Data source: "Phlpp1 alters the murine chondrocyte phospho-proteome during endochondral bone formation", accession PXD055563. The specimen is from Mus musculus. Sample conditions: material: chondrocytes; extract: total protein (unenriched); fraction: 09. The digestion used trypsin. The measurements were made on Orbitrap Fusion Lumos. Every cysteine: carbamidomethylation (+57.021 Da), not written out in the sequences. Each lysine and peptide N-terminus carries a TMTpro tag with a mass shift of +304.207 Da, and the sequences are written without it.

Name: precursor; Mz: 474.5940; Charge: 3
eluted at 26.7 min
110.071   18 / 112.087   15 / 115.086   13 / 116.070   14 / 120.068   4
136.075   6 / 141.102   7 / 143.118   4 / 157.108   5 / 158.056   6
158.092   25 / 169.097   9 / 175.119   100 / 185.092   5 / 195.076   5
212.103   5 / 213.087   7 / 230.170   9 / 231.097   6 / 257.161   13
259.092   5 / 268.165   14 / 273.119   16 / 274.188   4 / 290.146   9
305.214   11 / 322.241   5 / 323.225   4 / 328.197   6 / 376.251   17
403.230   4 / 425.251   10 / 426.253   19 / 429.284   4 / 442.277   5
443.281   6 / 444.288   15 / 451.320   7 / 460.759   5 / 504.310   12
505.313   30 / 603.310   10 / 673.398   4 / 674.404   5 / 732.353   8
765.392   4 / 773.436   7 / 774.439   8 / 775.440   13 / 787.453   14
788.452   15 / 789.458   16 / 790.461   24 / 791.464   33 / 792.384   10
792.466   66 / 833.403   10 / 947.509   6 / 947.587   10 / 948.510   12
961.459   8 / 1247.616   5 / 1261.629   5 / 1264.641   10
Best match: RQTEEAIDR, probability 0.99
Modified residues: only the fixed ones
Formula: C52[13C]7H101N17[15N]2O21
Calculated monoisotopic mass: 1420.7595 Da
Error: +0.5 ppm
Explained intensity: 30%
Bond coverage: 8 of 8
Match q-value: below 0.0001
Source protein: Dermatan-sulfate epimerase (Dse, Q8BLI4)
Residues: 784-792
Protein's organism: Mus musculus
Order not fixed by the main ion series: none
Peaks accounted for: y1+ (175.119), y1-NH3+ (158.092), y2-NH3+ (273.119), immonium R-NH3 (112.087), b5+ (948.510), whole tag (305.214), y5+ (603.310), y7+ (833.403), y2+ (290.146), y8+ (961.459), y6+ (732.353), y1-H2O+ (157.108), y3+ (403.230), b3-NH3+ (673.398)